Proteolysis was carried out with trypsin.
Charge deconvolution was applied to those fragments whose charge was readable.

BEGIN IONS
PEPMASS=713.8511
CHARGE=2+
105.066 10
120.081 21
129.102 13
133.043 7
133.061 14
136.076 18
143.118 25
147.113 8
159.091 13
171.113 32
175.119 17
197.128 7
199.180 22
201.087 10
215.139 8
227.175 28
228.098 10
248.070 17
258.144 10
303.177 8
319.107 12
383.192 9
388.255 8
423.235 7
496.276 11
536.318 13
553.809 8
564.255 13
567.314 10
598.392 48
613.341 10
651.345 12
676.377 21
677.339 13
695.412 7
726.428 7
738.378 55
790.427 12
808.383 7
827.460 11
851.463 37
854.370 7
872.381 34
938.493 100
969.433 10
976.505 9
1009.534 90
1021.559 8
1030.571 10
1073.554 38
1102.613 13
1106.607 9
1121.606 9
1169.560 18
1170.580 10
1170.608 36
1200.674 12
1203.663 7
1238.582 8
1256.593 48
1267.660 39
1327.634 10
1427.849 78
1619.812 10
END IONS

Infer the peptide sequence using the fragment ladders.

The precursor appears at m/z 713.8511 with charge 2+; its neutral mass is 1425.688 Da.

y ions read from the C-terminal end; the starting point is water plus a proton (19.018):
y1 175.119: +156.101 = R
y3 423.235: +248.116 = a gap, perhaps F + T
y4 536.318: +113.083 = L/I
y5 651.345: +115.027 = D
y6 738.378: +87.033 = S
y7 851.463: +113.085 = L/I
y8 938.493: +87.030 = S
y9 1009.534: +71.041 = A
y10 1169.560: +160.026 = C(+57.02)
y11 1256.593: +87.033 = S
y12 1327.634: +71.041 = A
Delta (MH+ - last y): 99.06 = V

The b ions, taken from the N-terminus, build up from a proton (1.007):
b2 171.113: +170.106 = a gap, perhaps A + V, or G + L/I
b3 258.144: +87.031 = S

Putting the steps together: VASC(cam)ASLSDL[248.116 Da]R. This is not a full sequence. I and L are not distinguished.

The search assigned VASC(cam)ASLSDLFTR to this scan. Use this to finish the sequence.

Gap 248.116 -> FT (248.116)
The peptide's calculated mass is 1425.692 Da.

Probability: 99%
Fragment ions: 175.119 (y1), 423.235 (y3), 536.318 (y4), 651.345 (y5), 738.378 (y6), 851.463 (y7), 938.493 (y8), 1009.534 (y9), 1169.560 (y10), 1256.593 (y11), 1327.634 (y12), 171.113 (b2), 258.144 (b3), 1238.582 (y11-H2O), 143.118 (a2), 248.070 (internal SC(cam)), 319.107 (internal ASC(cam)), 120.081 (immonium F), 133.043 (immonium C(cam))